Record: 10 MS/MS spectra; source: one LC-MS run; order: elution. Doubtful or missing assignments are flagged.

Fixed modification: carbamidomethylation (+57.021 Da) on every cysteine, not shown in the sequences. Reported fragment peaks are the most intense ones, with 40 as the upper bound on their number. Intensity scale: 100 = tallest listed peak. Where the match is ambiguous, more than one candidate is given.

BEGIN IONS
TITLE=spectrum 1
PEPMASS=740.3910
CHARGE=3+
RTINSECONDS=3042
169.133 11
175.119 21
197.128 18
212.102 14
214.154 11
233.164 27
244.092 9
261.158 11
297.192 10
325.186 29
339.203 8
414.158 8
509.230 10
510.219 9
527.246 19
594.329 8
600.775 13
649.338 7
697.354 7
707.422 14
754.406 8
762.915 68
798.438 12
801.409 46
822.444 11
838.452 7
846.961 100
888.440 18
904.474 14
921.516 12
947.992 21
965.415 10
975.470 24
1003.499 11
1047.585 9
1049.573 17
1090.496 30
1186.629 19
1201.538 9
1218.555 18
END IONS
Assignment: (+26)-LGQSDPAPLQHQVDIYQKR
Chance of being right: 0.85
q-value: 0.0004
Measured neutral mass: 2218.151 Da
Order not fixed by the main ion series: L1-G2, P8-Q10, Y16-K18
Fragment annotation:
- y1, 175.119
- y4, 594.329
- y5, 707.422
- y6, 822.444
- y7, 921.516
- y8, 1049.573
- y9, 1186.629
- y12²⁺, 762.915
- y13²⁺, 798.438
- y14²⁺, 846.961
- y15²⁺, 904.474
- y16²⁺, 947.992
- b2, 197.128
- b3, 325.186
- b5, 527.246
- y10-NH3²⁺, 649.338
- y12-NH3²⁺, 754.406
- y14-NH3²⁺, 838.452
- y17-NH3²⁺, 1003.499
- b5-H2O, 509.230
- b5-NH3, 510.219
- b9-NH3, 888.440
- a2, 169.133
- a3, 297.192
- int. PLQ, 339.203

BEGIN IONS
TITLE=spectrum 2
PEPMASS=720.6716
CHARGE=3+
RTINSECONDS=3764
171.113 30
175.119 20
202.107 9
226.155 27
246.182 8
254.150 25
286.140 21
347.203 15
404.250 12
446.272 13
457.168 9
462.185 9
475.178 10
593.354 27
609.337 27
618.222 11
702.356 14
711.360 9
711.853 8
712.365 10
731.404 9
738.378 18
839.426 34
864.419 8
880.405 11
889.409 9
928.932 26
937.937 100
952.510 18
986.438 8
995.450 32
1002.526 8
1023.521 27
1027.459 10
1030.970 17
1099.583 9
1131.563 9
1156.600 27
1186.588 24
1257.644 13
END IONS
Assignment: VADPDHDH(ox)TGFLTEYVATR
Chance of being right: 0.35
Competing matches: VADPDH(ox)DHTGFLTEYVATR, probability 0.35
Measured neutral mass: 2158.993 Da
Fragment annotation under the best match:
- y1, 175.119
- y3, 347.203
- y4, 446.272
- y5, 609.337
- y6, 738.378
- y7, 839.426
- y8, 952.510
- y9, 1099.583
- y10, 1156.600
- y11, 1257.644
- y15²⁺, 889.409
- y16²⁺, 937.937
- y17²⁺, 995.450
- y18²⁺, 1030.970
- b2, 171.113
- b3, 286.140
- y15-H2O²⁺, 880.405
- y16-H2O²⁺, 928.932
- y17-H2O²⁺, 986.438
- int. PDHDH(ox), 618.222

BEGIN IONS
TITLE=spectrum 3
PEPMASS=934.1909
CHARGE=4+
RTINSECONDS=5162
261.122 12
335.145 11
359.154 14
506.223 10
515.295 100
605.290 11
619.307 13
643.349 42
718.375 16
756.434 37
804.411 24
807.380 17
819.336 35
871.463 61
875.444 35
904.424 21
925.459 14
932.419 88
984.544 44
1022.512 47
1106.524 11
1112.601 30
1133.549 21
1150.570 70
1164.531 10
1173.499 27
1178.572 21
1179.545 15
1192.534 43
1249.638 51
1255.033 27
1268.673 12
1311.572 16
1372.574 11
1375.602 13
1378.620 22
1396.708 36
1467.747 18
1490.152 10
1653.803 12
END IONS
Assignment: unidentified
Measured neutral mass: 3732.734 Da

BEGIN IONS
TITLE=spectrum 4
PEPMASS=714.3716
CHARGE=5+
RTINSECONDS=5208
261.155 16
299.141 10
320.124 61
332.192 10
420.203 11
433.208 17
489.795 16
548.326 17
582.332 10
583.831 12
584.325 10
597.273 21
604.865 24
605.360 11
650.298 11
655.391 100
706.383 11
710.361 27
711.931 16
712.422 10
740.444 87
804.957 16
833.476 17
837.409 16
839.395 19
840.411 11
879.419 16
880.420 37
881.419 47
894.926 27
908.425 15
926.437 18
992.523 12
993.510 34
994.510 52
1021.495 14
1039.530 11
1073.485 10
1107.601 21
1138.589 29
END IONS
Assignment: (+26)-FAHTNIESLVKEYDDNGEGITIFRPLHLANK
Chance of being right: 0.85
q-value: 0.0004
Measured neutral mass: 3566.822 Da
Order not fixed by the main ion series: F1-N5, K11-D14, F23-L26, H27-L28, N30-K31
Fragment annotation:
- y2, 261.155
- y3, 332.192
- y5, 582.332
- y9²⁺, 548.326
- y10²⁺, 604.865
- y11²⁺, 655.391
- y12²⁺, 711.931
- y13²⁺, 740.444
- y14²⁺, 804.957
- y15²⁺, 833.476
- b5, 597.273
- b5²⁺, 299.141
- b6, 710.361
- b7, 839.395
- b7²⁺, 420.203
- b8, 926.437
- b9, 1039.530
- b10, 1138.589
- b14²⁺, 837.409
- b15²⁺, 894.926
- b19²⁺, 1073.485
- b8-H2O, 908.425
- b9-H2O, 1021.495

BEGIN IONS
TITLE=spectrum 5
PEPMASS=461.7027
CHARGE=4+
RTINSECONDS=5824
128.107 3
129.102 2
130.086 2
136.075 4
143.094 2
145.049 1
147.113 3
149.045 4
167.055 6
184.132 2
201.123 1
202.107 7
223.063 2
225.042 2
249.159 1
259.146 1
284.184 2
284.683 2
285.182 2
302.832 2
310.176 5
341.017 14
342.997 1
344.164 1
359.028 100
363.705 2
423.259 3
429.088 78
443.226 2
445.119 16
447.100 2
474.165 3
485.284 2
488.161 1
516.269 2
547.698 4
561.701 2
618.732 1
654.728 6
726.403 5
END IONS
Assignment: CAQDLEGYFADLLYK with a calcium ion in place of two protons (+37.947 Da) (unlocalised)
Chance of being right: 0.40
Measured neutral mass: 1842.782 Da
Fragment annotation:
- y1, 147.113
- y2, 310.176
- y3, 423.259
- y1-H2O, 129.102
- y1-NH3, 130.086
- Imm-Y, 136.075

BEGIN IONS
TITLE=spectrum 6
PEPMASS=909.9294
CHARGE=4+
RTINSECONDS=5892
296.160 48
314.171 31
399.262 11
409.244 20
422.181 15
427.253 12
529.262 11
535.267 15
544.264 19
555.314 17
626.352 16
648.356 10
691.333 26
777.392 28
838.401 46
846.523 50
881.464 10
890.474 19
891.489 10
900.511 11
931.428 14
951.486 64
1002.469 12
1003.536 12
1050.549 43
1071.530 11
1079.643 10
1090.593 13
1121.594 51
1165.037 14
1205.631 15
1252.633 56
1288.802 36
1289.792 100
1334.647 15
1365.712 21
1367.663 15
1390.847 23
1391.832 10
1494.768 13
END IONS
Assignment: (+26)-ISSIQATTAAGSGHPTSCCSAAEIMAVLFFHTMR
Chance of being right: 0.40
Measured neutral mass: 3635.688 Da
Fragment annotation:
- y4, 544.264
- y5, 691.333
- y6, 838.401
- y7, 951.486
- y8, 1050.549
- y9, 1121.594
- y10, 1252.633
- y11, 1365.712
- y12, 1494.768
- y20²⁺, 1165.037
- b3, 314.171
- b4, 427.253
- b5, 555.314
- b6, 626.352
- b3-H2O, 296.160
- b4-H2O, 409.244
- b9-H2O, 881.464
- a4, 399.262

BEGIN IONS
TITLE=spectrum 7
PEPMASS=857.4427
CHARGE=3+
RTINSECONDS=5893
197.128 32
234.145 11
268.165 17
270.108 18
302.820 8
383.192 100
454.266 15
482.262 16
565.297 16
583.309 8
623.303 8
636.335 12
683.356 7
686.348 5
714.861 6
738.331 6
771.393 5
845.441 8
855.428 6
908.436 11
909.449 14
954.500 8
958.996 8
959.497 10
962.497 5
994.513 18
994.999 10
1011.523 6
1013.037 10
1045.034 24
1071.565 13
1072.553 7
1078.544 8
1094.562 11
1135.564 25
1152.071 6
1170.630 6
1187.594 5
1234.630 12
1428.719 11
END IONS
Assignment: (+26)-LGADVTAVEFLGHVGGIGIDM(ox)EISK
Chance of being right: 0.90
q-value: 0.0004
Measured neutral mass: 2569.306 Da
Order not fixed by the main ion series: L1-G2, E9-F10, G16-I17, G18-I19, M21-I23, S24-K25
Fragment annotation:
- y2, 234.145
- y5, 623.303
- y6, 738.331
- y8, 908.436
- y10, 1078.544
- y11, 1135.564
- y12, 1234.630
- y13²⁺, 686.348
- y14, 1428.719
- y14²⁺, 714.861
- y15²⁺, 771.393
- y17²⁺, 909.449
- y18²⁺, 958.996
- y19²⁺, 994.513
- y20²⁺, 1045.034
- y21²⁺, 1094.562
- y22²⁺, 1152.071
- y23²⁺, 1187.594
- b2, 197.128
- b3, 268.165
- b4, 383.192
- b5, 482.262
- b6, 583.309
- y11-CH4SO, 1071.565
- y12-CH4SO, 1170.630
- y20-CH4SO²⁺, 1013.037
- b6-H2O, 565.297
- b7-H2O, 636.335
- b10-H2O, 1011.523
- a5, 454.266
- y18²⁺ M+1, 959.497

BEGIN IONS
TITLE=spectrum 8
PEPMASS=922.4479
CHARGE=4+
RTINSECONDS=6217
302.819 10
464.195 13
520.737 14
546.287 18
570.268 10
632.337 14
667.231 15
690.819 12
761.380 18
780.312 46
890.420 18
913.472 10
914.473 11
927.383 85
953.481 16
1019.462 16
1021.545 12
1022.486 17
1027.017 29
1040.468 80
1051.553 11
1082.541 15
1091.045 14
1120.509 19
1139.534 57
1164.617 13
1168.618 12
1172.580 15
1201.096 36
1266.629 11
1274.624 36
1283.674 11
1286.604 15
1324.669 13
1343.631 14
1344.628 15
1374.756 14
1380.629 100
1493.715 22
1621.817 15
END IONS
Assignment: no confident match
Measured neutral mass: 3685.762 Da

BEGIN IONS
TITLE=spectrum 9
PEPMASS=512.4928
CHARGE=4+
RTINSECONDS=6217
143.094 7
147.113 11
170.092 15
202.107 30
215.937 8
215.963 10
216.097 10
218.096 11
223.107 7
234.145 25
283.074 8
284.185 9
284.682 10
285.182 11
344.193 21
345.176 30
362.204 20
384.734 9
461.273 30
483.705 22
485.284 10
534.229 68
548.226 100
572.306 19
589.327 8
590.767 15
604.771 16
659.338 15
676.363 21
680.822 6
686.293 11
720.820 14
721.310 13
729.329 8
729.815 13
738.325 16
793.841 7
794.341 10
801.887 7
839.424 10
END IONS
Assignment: NMAEQIIQEIYSQVQSK + a calcium ion in place of two protons (+37.947 Da) (site open)
Chance of being right: 0.90
Measured neutral mass: 2045.942 Da
Fragment annotation:
- y1, 147.113
- y2, 234.145
- y3, 362.204
- y4, 461.273
- y5, 589.327
- y6, 676.363
- y7, 839.424
- y11²⁺, 680.822
- y3-H2O, 344.193
- y3-NH3, 345.176
- y5-NH3, 572.306
- y6-NH3, 659.338
- a2, 218.096

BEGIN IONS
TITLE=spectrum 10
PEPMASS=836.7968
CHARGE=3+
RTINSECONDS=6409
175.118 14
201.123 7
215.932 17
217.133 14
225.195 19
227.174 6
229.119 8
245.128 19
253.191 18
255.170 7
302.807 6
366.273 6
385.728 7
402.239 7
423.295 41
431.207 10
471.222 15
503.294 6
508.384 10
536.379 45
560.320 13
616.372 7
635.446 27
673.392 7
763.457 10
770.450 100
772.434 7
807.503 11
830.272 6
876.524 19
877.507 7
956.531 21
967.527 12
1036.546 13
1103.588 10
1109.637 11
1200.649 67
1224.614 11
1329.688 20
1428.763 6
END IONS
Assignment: (+26)-LLLGLVGDCLVEPFWPLGTGVAR
Chance of being right: 0.90
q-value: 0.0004
Measured neutral mass: 2507.369 Da
Order not fixed by the main ion series: L1-L2, G7-D8, G20-A22
Fragment annotation:
- y1, 175.118
- y4, 402.239
- y5, 503.294
- y6, 560.320
- y7, 673.392
- y8, 770.450
- y8²⁺, 385.728
- y9, 956.531
- y10, 1103.588
- y11, 1200.649
- y12, 1329.688
- y13, 1428.763
- b2, 253.191
- b3, 366.273
- b4, 423.295
- b5, 536.379
- b6, 635.446
- b8, 807.503
- b9, 967.527
- a2, 225.195
- a5, 508.384
- int. VE-CO, 201.123
- int. PF-CO, 217.133
- int. LL, 227.174
- int. VE, 229.119
- int. PF, 245.128
- int. PFW, 431.207

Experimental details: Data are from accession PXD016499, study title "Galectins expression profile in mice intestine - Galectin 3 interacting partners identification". This sample is of Mus musculus origin. The sample: strain: C57BL/6; material: jejunum enterocytes. The proteins had been digested by trypsin. Precursors were fragmented using HCD.